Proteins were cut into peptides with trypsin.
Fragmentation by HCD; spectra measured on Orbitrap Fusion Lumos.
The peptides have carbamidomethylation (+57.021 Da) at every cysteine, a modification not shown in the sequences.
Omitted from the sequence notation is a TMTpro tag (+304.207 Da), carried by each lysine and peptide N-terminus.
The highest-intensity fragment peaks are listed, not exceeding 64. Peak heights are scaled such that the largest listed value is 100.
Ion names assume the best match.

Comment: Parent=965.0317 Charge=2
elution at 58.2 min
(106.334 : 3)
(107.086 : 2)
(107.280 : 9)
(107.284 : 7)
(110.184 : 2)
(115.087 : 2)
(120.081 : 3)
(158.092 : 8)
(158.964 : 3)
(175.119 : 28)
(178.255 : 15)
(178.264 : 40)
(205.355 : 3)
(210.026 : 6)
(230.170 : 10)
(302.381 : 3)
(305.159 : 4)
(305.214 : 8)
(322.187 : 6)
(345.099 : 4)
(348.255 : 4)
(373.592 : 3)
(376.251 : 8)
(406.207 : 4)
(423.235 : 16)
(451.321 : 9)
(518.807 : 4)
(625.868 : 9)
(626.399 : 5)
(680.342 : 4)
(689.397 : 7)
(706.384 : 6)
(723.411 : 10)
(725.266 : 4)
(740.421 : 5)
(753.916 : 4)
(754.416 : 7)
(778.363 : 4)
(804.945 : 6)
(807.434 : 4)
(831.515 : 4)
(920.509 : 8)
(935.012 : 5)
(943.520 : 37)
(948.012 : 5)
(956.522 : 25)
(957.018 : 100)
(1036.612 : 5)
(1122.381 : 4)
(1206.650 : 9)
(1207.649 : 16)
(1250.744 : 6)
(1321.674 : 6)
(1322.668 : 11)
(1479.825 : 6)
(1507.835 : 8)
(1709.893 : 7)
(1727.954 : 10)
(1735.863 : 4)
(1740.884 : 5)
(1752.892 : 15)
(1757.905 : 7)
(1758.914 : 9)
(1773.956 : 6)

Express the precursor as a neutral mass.
That works out to 1928.049 Da: (m/z − 1.00728) × 2.

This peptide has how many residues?
It has 14 residues.

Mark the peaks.
mz,ion
175.119,y1 +R
322.187,y2 +F
423.235,y3 +T
680.342,y6 +AGE
1206.650,y11
1321.674,y12 +D
723.411,b3 +FRD
1036.612,b6 +TIV
689.397,b10^2+
753.916,b11^2+ +E
158.092,y1-NH3
305.159,y2-NH3
406.207,y3-NH3
706.384,b3-NH3
807.434,b4-NH3
920.509,b5-NH3
956.522,p-NH3^2+
120.081,imm. F
305.214,tag ion
754.416,b11^2+ iso1

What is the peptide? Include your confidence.
1) FRDTIVVNAGETFR, near certain